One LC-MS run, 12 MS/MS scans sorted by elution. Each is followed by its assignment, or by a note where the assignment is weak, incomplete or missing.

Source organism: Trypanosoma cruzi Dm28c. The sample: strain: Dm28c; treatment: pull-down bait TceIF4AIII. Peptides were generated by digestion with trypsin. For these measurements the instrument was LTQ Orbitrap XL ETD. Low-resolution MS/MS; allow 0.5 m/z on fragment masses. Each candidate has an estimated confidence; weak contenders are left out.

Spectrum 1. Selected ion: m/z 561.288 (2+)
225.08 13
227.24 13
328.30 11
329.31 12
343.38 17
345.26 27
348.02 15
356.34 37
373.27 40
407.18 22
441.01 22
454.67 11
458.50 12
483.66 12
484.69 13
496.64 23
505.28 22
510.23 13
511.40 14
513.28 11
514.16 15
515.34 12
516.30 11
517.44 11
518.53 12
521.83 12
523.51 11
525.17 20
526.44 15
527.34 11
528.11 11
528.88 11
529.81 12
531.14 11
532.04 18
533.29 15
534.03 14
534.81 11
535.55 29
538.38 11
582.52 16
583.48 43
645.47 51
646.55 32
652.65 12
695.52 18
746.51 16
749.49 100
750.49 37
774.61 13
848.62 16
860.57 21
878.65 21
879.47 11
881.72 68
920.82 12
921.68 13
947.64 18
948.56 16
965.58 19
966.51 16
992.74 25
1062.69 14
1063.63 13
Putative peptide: SSSPVAHPPSR (confidence 0.65)
Peak assignments: b5 at 458.50, b6-H2O at 511.40, y8 or b9 at 860.57, y9 or b10 at 947.64

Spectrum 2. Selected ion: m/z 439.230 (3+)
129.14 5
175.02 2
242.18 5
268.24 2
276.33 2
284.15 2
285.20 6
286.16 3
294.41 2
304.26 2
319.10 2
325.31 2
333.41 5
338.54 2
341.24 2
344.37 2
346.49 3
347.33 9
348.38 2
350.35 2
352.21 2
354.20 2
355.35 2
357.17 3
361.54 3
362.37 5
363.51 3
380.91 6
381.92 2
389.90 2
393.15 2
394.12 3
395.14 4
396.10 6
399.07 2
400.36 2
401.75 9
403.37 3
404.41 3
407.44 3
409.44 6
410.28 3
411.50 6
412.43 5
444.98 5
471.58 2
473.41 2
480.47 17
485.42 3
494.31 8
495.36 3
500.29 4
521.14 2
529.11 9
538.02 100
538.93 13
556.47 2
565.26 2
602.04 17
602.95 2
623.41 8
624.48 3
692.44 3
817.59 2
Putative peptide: LKDAAGHEFATR (confidence 0.99)
Peak assignments: b2 at 242.18, y3 or b7²⁺ at 347.33, b3 at 357.17, y6²⁺ at 380.91, y11³⁺ at 401.75, y7²⁺ at 409.44, y8²⁺ at 444.98, y9²⁺ at 480.47, b9²⁺ at 485.42, y4 at 494.31, y4 13C at 495.36, y10-H2O²⁺ or y10-NH3²⁺ at 529.11, y10²⁺ at 538.02, y11²⁺ at 602.04, y5 at 623.41, y5 13C at 624.48

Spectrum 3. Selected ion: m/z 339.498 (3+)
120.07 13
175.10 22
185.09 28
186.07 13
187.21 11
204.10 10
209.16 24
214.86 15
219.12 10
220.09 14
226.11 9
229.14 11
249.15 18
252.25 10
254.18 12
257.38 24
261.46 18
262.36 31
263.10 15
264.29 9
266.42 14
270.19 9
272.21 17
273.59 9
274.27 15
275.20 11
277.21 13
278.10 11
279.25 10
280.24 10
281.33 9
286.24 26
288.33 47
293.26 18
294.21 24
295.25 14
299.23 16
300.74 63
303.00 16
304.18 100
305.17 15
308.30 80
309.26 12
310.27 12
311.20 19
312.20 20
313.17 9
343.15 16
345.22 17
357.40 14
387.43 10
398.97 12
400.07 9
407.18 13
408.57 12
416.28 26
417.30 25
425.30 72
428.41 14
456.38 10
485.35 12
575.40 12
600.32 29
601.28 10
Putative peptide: FHEADIER (confidence 0.85)
Peak assignments: y1 at 175.10, b5²⁺ at 300.74, y2 at 304.18, b6²⁺ at 357.40, b4 at 485.35, b5 at 600.32, b5 13C at 601.28

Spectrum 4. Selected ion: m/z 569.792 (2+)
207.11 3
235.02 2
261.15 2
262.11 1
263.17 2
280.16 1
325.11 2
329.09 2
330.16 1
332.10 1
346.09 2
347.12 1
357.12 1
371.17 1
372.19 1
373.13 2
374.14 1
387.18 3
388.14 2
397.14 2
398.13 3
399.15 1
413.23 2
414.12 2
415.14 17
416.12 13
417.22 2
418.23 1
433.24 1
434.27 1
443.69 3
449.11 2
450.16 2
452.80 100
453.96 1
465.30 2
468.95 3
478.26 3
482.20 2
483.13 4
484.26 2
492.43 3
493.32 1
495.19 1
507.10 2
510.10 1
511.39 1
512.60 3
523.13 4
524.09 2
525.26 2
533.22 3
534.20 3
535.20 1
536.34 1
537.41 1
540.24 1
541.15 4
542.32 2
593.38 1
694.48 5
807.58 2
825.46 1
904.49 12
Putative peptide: AYPITDYPAK (confidence 0.99)
Peak assignments: a2 at 207.11, y8²⁺ at 452.80, y4 at 478.26, y6 at 694.48, y8 at 904.49

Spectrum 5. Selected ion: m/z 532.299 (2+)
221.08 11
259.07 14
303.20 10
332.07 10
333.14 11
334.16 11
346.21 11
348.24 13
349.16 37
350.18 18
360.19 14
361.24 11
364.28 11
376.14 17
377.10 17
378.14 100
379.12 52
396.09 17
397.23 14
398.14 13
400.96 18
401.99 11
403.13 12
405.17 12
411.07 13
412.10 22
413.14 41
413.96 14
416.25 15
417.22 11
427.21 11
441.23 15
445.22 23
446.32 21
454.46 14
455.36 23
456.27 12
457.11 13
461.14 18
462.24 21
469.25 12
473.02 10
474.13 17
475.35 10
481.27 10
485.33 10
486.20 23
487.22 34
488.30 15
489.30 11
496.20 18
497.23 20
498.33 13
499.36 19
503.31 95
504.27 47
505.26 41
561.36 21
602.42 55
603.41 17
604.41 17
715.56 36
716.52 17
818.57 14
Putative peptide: YGQLVSLQR (confidence 0.99)
Peak assignments: b2 at 221.08, y2 at 303.20, b3-NH3 at 332.07, b3 at 349.16, y3 at 416.25, b4-NH3 at 445.22, b4 at 462.24, y4-H2O at 485.33, y4 at 503.31, b5 at 561.36, y5 at 602.42, y5 13C at 603.41, y6 at 715.56, y6 13C at 716.52

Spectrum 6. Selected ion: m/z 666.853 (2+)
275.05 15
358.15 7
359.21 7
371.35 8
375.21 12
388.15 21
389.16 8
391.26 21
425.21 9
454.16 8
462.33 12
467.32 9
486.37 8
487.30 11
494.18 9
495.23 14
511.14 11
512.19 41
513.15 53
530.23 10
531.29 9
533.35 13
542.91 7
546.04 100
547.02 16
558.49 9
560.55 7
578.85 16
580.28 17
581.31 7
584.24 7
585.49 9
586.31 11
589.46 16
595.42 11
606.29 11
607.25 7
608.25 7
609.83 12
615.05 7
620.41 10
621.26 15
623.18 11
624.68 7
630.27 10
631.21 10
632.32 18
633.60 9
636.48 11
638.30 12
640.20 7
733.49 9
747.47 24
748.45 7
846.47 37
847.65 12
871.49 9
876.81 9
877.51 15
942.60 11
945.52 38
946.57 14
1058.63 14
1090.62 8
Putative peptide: NC(+57.02)IVVVDAAPFK (confidence 0.99)
Peak assignments: b2 at 275.05, b3-NH3 at 371.35, b3 at 388.15, b3 13C at 389.16, y3 at 391.26, y4 at 462.33, b4 at 487.30, y5 at 533.35, b5 at 586.31, y11²⁺ at 609.83, y7 at 747.47, y7 13C at 748.45, y8 at 846.47, y8 13C at 847.65, b8 at 871.49, b9 at 942.60, y9 at 945.52, y9 13C at 946.57, y10 at 1058.63

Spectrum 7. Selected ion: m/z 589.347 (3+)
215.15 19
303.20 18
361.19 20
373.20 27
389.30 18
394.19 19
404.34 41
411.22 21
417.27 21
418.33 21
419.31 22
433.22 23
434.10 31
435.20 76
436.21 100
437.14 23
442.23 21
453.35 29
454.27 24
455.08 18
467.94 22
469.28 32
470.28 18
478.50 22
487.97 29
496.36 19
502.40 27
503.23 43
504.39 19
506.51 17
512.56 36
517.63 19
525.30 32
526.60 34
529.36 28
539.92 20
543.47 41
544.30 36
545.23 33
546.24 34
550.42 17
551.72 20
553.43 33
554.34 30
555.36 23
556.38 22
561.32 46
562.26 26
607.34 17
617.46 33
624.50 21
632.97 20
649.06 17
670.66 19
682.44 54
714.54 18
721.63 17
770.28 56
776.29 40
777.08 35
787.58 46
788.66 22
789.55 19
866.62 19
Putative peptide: IIANLVNQLGINVTQR (confidence 0.99)
Peak assignments: y2 at 303.20, y3 at 404.34, b8²⁺ at 434.10, b5 at 525.30, y5 at 617.46, b6 at 624.50, y7 at 787.58, y7 13C at 788.66, b8 at 866.62

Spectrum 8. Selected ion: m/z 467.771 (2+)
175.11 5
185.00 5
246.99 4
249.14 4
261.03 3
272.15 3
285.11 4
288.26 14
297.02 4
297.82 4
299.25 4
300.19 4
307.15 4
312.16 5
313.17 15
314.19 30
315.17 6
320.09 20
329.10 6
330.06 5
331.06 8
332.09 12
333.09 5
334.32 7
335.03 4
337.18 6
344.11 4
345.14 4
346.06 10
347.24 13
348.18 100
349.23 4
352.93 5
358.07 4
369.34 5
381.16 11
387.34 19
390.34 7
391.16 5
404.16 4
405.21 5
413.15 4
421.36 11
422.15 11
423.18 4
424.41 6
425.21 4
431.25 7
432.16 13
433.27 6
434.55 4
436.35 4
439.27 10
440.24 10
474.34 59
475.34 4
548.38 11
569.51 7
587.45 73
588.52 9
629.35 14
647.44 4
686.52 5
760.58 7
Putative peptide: FAELSVLR (confidence 0.99)
Peak assignments: y1 at 175.11, y2 at 288.26, a3 at 320.09, b3 at 348.18, y3-H2O at 369.34, y3 at 387.34, y4 at 474.34, y4 13C at 475.34, b5 at 548.38, y5-H2O at 569.51, y5 at 587.45, y5 13C at 588.52, b6-H2O at 629.35, b6 at 647.44, b7 at 760.58

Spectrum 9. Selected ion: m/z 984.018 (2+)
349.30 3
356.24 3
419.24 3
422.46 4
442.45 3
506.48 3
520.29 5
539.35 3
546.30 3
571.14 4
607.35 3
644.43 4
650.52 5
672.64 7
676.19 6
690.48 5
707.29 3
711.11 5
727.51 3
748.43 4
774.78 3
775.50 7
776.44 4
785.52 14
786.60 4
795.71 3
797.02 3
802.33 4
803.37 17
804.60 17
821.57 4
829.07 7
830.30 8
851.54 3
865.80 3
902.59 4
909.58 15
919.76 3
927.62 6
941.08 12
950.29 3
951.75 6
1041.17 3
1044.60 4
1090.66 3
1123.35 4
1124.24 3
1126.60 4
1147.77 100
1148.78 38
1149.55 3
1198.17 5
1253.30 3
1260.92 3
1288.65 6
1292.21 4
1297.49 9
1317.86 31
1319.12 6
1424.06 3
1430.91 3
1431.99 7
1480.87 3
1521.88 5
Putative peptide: AGMNYLGLPVFGTVTEAVK (confidence 0.99)
Peak assignments: b4-H2O at 356.24, b5-NH3 at 520.29, b7-NH3 at 690.48, b8-NH3 at 803.37, y8 at 804.60, y9 at 951.75, y11 at 1147.77, y11 13C at 1148.78, y12 at 1260.92, y13 at 1317.86, y14 at 1430.91, b15 at 1521.88

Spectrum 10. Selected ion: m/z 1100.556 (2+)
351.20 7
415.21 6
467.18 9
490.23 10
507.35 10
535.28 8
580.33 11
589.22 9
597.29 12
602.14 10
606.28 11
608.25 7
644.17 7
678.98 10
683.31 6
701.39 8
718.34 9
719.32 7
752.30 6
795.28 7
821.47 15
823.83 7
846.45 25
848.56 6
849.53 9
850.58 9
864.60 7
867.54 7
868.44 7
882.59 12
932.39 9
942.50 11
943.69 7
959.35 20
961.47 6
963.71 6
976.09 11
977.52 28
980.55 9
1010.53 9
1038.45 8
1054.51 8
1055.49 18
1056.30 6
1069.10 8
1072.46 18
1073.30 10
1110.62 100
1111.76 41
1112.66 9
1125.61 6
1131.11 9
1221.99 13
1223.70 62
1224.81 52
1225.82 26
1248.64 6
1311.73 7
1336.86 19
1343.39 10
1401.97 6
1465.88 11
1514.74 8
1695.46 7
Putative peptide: SM(+15.99)QNEEEILPDVITVLEPK (confidence 0.90)
Peak assignments: y9²⁺ at 507.35, b5-NH3 at 589.22, b5 at 606.28, b6-NH3 at 718.34, b7-H2O at 846.45, b8-H2O at 959.35, b8 at 977.52, b9-H2O at 1072.46, b9-H2O 13C at 1073.30, y10 at 1110.62, y10 13C at 1111.76, y11 at 1223.70, y11 13C at 1224.81, y12 at 1336.86, y13 at 1465.88, b13 at 1514.74

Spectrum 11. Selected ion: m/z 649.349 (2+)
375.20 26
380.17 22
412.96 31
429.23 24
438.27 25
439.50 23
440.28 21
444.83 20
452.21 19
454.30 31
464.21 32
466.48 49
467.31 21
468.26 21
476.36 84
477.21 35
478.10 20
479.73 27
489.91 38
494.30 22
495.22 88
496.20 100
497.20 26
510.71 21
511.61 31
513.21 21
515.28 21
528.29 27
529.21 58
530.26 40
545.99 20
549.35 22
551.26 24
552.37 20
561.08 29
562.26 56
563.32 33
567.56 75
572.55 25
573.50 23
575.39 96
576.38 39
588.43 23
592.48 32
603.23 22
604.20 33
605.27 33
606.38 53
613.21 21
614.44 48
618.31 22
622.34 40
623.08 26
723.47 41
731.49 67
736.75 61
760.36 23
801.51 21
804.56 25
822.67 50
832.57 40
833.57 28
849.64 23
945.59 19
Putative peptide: (-17.03)-QLGALTGVVWDR (confidence 0.90)
Peak assignments: b5 at 466.48, b5 13C at 467.31, y3 at 476.36, y3 13C at 477.21, b6-H2O at 549.35, y4 at 575.39, y4 13C at 576.38, b8 at 723.47, y6 at 731.49, b9-H2O at 804.56, b9 at 822.67, y7 at 832.57, y7 13C at 833.57, y8 at 945.59

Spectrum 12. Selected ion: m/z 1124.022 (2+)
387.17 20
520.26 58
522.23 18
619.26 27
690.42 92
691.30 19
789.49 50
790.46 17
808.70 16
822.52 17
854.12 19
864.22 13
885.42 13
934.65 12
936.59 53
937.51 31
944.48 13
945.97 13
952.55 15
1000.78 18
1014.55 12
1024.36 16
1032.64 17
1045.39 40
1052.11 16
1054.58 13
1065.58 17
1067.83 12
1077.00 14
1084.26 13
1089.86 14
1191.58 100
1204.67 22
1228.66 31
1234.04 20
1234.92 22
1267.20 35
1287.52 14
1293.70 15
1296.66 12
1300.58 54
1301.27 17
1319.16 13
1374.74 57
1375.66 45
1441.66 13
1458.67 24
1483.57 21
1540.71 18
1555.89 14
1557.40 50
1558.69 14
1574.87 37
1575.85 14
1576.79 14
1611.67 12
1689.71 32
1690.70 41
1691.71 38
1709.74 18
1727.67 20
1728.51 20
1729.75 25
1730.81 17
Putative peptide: DEITVDSIM(+15.99)QYFVAVDEEK (confidence 0.90)
Peak assignments: y3-H2O at 387.17, y4 at 520.26, y5 at 619.26, y6 at 690.42, y6 13C at 691.30, y7 at 789.49, y7 13C at 790.46, y8 at 936.59, y8 13C at 937.51, b11-H2O at 1293.70, y11 at 1374.74, y11 13C at 1375.66, b12-NH3 at 1441.66, b12 at 1458.67, b13-NH3 at 1540.71, y13 at 1574.87, y13 13C at 1575.85, b14-NH3 at 1611.67, y14 at 1689.71, y14 13C at 1690.70, b15-H2O at 1709.74